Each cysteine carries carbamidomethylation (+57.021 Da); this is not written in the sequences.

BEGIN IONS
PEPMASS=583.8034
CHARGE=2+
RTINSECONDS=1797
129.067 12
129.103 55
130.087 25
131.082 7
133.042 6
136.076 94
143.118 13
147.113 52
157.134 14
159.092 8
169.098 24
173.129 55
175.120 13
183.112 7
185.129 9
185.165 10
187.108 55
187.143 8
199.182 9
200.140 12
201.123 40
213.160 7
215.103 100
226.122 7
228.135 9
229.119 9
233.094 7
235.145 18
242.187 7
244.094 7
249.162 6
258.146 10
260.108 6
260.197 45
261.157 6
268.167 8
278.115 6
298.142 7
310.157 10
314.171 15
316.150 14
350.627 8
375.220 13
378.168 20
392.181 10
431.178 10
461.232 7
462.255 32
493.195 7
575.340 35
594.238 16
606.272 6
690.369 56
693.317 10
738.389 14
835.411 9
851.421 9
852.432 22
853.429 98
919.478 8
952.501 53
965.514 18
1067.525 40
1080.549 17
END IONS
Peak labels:
y1-H2O 129.103
y1-NH3 130.087
imm(Y) 136.076
y1 147.113
internal LS-CO 173.129
internal LS-H2O 183.112
a2 187.108
internal LS 201.123
b2 215.103
internal DL 229.119
y2-H2O 242.187
y2 260.197
internal DLS-H2O 298.142
b3 314.171
internal DLS 316.150
y3 375.220
internal DVY 378.168
internal YDL 392.181
internal DLSD 431.178
y4 462.255
internal DVYD 493.195
y5 575.340
y6 690.369
y7-H2O 835.411
y7 853.429
y8 952.501
y9 1067.525
Candidate: VDVYDLSDIK
Posterior probability: 99%
Modifications: none
Mass error: +4.8 ppm
Explained intensity: 71%
Backbone bonds with an ion: 9 of 9
Observed mass: 1165.592 Da

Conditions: Sample details: organism: Plasmodium falciparum; strain: NF54; extract: streptavidin pull-down of biotinylated proteins; method: nanoLC-MS/MS Orbitrap Exploris 480 DDA positive mode. The protease used was trypsin. Ion dissociation was performed by HCD.